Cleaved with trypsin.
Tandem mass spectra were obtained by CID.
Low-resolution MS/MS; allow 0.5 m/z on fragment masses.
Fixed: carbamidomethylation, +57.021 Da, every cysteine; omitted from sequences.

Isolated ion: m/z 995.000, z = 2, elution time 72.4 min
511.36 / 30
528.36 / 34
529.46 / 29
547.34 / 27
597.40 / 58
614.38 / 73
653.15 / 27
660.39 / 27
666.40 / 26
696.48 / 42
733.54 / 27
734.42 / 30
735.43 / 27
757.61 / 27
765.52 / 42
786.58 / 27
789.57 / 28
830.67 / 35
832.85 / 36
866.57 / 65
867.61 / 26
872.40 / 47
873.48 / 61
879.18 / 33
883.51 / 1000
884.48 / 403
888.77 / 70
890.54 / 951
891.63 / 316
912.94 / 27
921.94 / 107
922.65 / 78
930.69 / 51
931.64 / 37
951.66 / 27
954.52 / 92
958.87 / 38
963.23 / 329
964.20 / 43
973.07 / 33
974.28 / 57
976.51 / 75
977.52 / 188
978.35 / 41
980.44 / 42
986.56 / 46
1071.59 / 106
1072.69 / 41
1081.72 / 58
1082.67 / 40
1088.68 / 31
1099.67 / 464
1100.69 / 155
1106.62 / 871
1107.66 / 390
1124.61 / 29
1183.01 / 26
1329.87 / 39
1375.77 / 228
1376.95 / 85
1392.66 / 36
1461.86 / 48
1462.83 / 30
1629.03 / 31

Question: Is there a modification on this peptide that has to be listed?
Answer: Yes, the following: oxidation on M7.

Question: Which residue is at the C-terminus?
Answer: The residue is lysine (K).

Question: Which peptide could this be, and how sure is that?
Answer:
#1 SKESDIM(ox)TTNGVIHVVDK	fairly high

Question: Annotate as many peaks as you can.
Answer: 597.40 [y5]; 866.57 [y8 +GVI]; 1081.72 [y10 +TN]; 1329.87 [y12 +M(ox)T]; 951.66 [y17^2]; 547.34 [b5]; 660.39 [b6 +I]; 1392.66 [b13]; 1629.03 [b15 +HV]; 921.94 [b17^2 +VD]; 789.57 [b7-H2O]; 890.54 [b8-H2O]; 1375.77 [b13-NH3]; 867.61 [y8 13C]; 891.63 [b8-H2O 13C]; 1082.67 [y10 13C]; 1376.95 [b13-NH3 13C]